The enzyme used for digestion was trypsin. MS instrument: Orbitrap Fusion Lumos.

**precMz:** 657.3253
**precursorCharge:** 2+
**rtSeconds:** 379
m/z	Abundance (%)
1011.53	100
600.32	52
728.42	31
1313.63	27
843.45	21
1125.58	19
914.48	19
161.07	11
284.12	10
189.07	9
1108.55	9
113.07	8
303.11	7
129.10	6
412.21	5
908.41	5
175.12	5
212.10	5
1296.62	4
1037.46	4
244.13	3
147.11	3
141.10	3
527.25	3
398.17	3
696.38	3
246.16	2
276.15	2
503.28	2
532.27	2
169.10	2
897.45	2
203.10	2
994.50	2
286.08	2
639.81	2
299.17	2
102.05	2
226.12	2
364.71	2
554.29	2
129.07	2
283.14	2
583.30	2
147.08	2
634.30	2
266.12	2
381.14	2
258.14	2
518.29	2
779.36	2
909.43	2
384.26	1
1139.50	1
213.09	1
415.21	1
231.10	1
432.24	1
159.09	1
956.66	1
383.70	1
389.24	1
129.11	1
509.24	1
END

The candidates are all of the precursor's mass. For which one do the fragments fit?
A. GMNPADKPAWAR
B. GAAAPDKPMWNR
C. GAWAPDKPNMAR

Option: A; peptide: GMNPADKPAWAR.

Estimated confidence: very strong
Assigned peaks:
- 175.12: y1
- 246.16: y2
- 432.24: y3
- 503.28: y4
- 600.32: y5
- 728.42: y6
- 364.71: y6(2+)
- 843.45: y7
- 914.48: y8
- 1011.53: y9
- 1125.58: y10
- 189.07: b2
- 303.11: b3
- 415.21: y3-NH3
- 583.30: y5-NH3
- 897.45: y8-NH3
- 994.50: y9-NH3
- 1108.55: y10-NH3
- 554.29: y10-H2O(2+)
- 286.08: b3-NH3
- 161.07: a2
- 141.10: int. PA-CO
- 169.10: int. PA
- 212.10: int. NP
- 244.13: int. DK
- 283.14: int. NPA
- 284.12: int. PAD
- 398.17: int. NPAD
- 159.09: W immonium